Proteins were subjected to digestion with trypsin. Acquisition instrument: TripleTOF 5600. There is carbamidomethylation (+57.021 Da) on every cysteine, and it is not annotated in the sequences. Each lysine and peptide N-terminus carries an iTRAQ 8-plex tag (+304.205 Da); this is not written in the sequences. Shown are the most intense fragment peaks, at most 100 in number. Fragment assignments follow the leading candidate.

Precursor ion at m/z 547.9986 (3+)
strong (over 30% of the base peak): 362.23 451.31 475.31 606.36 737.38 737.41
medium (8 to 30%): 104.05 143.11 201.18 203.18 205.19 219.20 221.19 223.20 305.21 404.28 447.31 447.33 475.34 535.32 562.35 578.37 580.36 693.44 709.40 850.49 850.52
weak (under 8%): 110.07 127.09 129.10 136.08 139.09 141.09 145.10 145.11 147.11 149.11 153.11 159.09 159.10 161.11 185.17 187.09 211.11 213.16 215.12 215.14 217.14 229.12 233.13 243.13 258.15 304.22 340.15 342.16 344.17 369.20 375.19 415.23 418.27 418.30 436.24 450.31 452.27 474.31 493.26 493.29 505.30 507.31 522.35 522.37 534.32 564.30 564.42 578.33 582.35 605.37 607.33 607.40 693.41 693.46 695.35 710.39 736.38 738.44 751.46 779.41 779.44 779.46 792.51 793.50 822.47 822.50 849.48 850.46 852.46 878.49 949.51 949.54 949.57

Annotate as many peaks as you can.
451.31 [y1 +K], 580.36 [y2 +E], 693.44 [y3 +L], 792.51 [y4 +V], 362.23 [b1 +G], 475.31 [b2 +L], 606.36 [b3 +M], 737.41 [b4 +M], 850.49 [b5 +L], 949.54 [b6 +V], 562.35 [y2-H2O], 447.33 [a2], 578.37 [a3], 709.40 [a4], 243.13 [internal LE], 104.05 [imm M]

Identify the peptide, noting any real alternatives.
GLMMLVLEK
P(correct): 0.99
Runners-up: n/a

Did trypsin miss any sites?
Missed sites: 0.

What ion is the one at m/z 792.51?
Ion y4 is the peak at m/z 792.51: the last 4 residues (VLEK), charge 1+.

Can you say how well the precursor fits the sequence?
Compared with the calculated m/z (548.0012), the error amounts to -4.8 ppm.